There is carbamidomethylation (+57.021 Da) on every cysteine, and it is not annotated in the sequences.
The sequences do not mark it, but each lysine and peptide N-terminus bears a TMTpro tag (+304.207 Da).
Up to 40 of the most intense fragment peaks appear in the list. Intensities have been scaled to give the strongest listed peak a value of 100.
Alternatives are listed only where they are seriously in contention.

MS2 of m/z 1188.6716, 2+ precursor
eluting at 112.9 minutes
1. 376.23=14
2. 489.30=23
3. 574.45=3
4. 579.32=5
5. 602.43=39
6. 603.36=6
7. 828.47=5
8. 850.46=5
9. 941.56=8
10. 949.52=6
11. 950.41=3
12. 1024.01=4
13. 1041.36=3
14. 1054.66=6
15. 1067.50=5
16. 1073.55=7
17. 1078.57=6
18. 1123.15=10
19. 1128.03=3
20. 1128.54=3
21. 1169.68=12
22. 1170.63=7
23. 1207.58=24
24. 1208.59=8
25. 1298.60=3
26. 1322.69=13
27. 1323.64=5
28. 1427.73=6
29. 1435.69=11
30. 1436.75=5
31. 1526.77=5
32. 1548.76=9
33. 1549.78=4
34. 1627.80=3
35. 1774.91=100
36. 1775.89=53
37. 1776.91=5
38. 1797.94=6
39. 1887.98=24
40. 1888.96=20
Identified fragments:
  579.32 y_5
  850.46 y_8 +TAV
  949.52 y_9 +V
  1078.57 y_10 +E
  1207.58 y_11 +E
  1322.69 y_12 +D
  1435.69 y_13 +L
  1548.76 y_14 +L
  1774.91 y_16 +PE
  1887.98 y_17 +L
  376.23 b_1 +A
  489.30 b_2 +I
  602.43 b_3 +L
  828.47 b_5 +PE
  941.56 b_6 +L
  1054.66 b_7 +L
  1169.68 b_8 +D
  1298.60 b_9 +E
  1427.73 b_10 +E
  1526.77 b_11 +V
  1627.80 b_12 +T
  1797.94 b_14 +AV
  574.45 a_3
  603.36 b_3 isotope
  950.41 y_9 isotope
  1170.63 b_8 isotope
  1208.59 y_11 isotope
  1323.64 y_12 isotope
  1436.75 y_13 isotope
  1549.78 y_14 isotope
  1775.89 y_16 isotope
  1888.96 y_17 isotope
Peptide call: AILPELLDEEVTAVYAGLR, probability 99%
Modified residues: only the fixed ones | Formula: C102[13C]7H179N23[15N]2O33 | Explained intensity: 92% | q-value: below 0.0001 | Order not shown by the fragments: P4-E5, A13-V14, Y15-R19

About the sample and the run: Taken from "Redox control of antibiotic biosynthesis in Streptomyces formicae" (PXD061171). Species: Streptomyces formicae. Sample details: material: whole-cell biomass; medium: SFM agar; time: 5 days growth. Digestion: trypsin. MS instrument: Orbitrap Eclipse | fragmentation: CID. Expect fragment mass errors of up to 0.5 m/z.